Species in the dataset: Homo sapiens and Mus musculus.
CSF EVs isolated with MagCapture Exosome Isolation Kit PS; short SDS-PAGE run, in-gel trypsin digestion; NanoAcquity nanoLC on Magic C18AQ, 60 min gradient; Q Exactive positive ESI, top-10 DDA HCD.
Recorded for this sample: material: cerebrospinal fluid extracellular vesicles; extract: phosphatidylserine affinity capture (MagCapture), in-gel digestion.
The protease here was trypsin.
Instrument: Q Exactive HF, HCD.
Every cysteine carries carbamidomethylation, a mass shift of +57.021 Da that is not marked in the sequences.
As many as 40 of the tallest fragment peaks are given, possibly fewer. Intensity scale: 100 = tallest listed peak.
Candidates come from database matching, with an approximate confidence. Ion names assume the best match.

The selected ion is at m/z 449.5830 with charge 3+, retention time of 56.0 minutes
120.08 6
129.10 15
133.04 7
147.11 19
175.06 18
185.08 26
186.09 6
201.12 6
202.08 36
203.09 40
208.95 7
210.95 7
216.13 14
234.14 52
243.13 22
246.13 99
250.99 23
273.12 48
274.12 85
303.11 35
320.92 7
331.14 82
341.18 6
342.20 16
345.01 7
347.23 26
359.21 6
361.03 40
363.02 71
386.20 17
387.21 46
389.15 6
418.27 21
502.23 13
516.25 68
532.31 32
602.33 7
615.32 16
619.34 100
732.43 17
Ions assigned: y1 +K (147.11) | y2 +S (234.14) | y3 +L (347.23) | y4 +A (418.27) | y5 +N (532.31) | y6 +S (619.34) | y7 +L (732.43) | b2 +CI (274.12) | b3 +I (387.21) | b4 +E (516.25) | b5 +V (615.32) | y1-18 (129.10) | y2-18 (216.13) | y4-17^2+ (201.12) | a1 (133.04) | a2 (246.13) | a3 (359.21) | NA internal (186.09) | SN internal (202.08) | IE internal (243.13) | SNA internal (273.12) | IEV internal (342.20) | LSNA internal (386.20)
Interpretation: CIIEVLSNALSK
ID confidence: 99%
Molecular formula: C58H103N15O19S | Monoisotopic mass: 1345.7275 Da | Precursor mass error: -0.3 ppm | Explained intensity: 66% | Cleavages seen: 10 of 11 | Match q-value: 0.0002